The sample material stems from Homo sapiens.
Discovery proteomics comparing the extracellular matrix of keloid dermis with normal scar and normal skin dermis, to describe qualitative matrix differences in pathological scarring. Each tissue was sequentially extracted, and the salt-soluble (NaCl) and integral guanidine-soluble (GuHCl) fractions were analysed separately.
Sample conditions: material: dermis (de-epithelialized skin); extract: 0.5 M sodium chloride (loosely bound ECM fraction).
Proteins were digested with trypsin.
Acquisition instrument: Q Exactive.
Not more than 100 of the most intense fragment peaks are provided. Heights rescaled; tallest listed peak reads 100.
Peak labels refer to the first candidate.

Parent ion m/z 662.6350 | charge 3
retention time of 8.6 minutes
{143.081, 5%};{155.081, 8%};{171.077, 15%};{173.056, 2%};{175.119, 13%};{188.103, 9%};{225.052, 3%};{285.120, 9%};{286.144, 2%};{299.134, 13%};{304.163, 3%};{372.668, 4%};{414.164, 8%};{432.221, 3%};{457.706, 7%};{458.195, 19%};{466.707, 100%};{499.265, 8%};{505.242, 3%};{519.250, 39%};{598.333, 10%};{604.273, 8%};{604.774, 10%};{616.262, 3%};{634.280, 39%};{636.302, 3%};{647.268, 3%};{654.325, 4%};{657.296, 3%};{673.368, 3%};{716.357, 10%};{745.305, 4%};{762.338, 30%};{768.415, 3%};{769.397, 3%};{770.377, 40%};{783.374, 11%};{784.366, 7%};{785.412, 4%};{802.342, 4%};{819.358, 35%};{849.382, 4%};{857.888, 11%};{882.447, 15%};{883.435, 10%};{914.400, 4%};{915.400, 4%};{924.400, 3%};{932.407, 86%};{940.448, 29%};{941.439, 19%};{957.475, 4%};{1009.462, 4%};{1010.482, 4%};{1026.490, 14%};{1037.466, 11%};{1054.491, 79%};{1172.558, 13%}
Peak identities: [(175.119, "y1 +R"), (304.163, "y2 +E"), (432.221, "y3 +Q"), (519.250, "y4 +S"), (634.280, "y5 +D"), (762.338, "y6 +Q"), (819.358, "y7 +G"), (932.407, "y8 +P[Oxidation]"), (466.707, "y8^2"), (857.888, "y16^2"), (173.056, "b2 +GD"), (598.333, "b6"), (770.377, "b8 +GD"), (883.435, "b9 +P[Oxidation]"), (940.448, "b10 +G"), (1054.491, "b11 +N"), (616.262, "y5-H2O"), (745.305, "y6-NH3"), (372.668, "y6-H2O^2"), (914.400, "y8-H2O"), (457.706, "y8-H2O^2"), (458.195, "y8-NH3^2"), (849.382, "y16-NH3^2"), (1037.466, "b11-NH3"), (604.273, "b13-NH3^2"), (1026.490, "a11"), (143.081, "int P[Oxidation]G-CO"), (171.077, "int P[Oxidation]G"), (285.120, "int P[Oxidation]GN"), (299.134, "int P[Oxidation]GQ"), (414.164, "int P[Oxidation]GQD"), (604.774, "b13-NH3^2 13C"), (915.400, "y8-H2O 13C")]
Proposed peptides: {"GDVGIRGDP[Oxidation]GNP[Oxidation]GQDSQER": 0.90}
Modifications: oxidation on P9 and oxidation on P12
Formula: C77H124N28O34
Monoisotopic mass: 1984.8835 Da
Explained intensity: 81%
Source protein: Collagen alpha-3(VI) chain (COL6A3, P12111)
Position in protein: 2149-2167
Taxon: Homo sapiens
Observed mass: 1984.883 Da
Stretches of unproven order: G1-D2, G4-R6, G7-D8